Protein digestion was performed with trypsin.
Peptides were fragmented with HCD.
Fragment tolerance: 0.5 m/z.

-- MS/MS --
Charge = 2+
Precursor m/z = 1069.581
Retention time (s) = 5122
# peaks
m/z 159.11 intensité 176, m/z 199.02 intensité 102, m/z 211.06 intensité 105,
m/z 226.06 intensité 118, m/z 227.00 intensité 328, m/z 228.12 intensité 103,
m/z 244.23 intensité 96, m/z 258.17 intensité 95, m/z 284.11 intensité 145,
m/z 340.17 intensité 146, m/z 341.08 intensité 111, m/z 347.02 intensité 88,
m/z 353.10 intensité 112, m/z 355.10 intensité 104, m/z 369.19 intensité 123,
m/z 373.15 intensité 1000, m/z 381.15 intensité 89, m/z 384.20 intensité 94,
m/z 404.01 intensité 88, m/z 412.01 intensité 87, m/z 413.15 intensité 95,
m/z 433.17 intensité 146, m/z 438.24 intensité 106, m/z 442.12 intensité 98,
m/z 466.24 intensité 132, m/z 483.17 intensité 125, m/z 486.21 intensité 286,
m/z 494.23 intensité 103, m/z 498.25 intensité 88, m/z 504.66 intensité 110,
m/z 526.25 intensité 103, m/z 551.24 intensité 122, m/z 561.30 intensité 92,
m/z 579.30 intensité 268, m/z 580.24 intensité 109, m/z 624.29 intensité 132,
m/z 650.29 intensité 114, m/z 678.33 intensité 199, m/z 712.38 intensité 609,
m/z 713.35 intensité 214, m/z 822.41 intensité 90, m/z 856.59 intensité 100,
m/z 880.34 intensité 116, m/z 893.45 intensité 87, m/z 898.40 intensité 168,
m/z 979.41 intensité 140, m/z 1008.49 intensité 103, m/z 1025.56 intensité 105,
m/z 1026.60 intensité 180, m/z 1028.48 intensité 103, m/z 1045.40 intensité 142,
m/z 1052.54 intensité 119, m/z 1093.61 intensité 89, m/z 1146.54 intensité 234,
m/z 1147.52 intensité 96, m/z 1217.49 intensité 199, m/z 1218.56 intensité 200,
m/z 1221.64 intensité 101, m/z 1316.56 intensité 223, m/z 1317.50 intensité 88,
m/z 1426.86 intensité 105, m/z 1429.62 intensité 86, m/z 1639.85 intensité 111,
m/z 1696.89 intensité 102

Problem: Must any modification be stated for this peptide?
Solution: No reportable modification.

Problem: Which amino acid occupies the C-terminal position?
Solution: Residue: lysine (K).

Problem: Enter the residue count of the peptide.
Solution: The peptide is 19 residues long.

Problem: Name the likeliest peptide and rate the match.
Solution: DKPTGPLLVATFWPELPEK
Reliability: 99%

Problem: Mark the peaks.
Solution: 159.11 W immonium, 226.06 b2-H2O, 227.00 b2-NH3, 258.17 y2-H2O, 341.08 b3, 355.10 y3-H2O, 373.15 y3, 442.12 b4, 486.21 y4, 579.30 b6-NH3, 580.24 b6-NH3 M+1, 712.38 y6, 713.35 y6 M+1, 822.41 b8, 880.34 y7-H2O, 893.45 a9, 898.40 y7, 1028.48 y8-NH3, 1045.40 y8, 1093.61 b11, 1146.54 y9, 1147.52 y9 M+1, 1217.49 y10, 1316.56 y11, 1317.50 y11 M+1, 1426.86 b13, 1429.62 y12, 1639.85 y14, 1696.89 y15

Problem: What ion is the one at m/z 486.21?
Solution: For m/z 486.21, the assignment is y4: the last 4 residues (LPEK), charge 1+.

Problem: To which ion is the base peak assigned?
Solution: At m/z 373.15: y3, corresponding to the last 3 residues (PEK), charge 1+.